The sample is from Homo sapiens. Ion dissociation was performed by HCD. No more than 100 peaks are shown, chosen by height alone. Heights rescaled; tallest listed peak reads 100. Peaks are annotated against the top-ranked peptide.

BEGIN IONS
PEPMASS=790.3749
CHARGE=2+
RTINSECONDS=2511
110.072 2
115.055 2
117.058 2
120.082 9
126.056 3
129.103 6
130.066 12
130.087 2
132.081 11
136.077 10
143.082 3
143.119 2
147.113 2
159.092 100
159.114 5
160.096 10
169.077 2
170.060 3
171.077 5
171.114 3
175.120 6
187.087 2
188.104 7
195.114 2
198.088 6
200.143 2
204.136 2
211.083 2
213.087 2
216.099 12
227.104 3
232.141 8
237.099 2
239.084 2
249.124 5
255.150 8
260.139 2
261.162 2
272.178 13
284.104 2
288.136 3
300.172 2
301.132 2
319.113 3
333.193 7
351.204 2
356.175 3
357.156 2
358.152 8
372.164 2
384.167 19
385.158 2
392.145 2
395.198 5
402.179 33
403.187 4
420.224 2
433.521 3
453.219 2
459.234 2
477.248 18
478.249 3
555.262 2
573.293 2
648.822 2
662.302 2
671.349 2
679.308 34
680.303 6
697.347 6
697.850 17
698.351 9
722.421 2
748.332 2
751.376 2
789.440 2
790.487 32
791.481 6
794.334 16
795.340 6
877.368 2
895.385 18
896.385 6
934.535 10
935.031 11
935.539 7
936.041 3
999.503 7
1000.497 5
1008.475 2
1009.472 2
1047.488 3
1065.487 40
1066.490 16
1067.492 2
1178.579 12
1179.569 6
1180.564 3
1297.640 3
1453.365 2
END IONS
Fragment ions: 147.113 = y1; 333.193 = y2; 420.224 = y3; 477.248 = y4; 679.308 = y6; 794.334 = y7; 895.385 = y8; 1008.475 = y9; 1065.487 = y10; 1178.579 = y11; 216.099 = b2; 402.179 = b3; 129.103 = y1-18; 130.087 = y1-17; 459.234 = y4-18; 877.368 = y8-18; 1047.488 = y10-18; 198.088 = b2-18; 384.167 = b3-18; 385.158 = b3-17; 555.262 = b5-17; 188.104 = a2; 143.119 = int IG-28; 171.114 = int IG; 260.139 = int TW-28; 272.178 = int WI-28; 288.136 = int TW; 300.172 = int WI; 159.092 = imm W; 160.096 = imm W M+1; 478.249 = y4 M+1; 795.340 = y7 M+1; 896.385 = y8 M+1; 1009.472 = y9 M+1; 1066.490 = y10 M+1; 1067.492 = y10 M+2
Match: NTWIGLTDSDGSWK (very strong)
Modifications: none
Calculated mass: 1578.7314 Da
Error: +2.4 ppm
Species: Homo sapiens
Measured neutral mass: 1578.735 Da
Order not fixed by the main ion series: N1-T2, S9-D10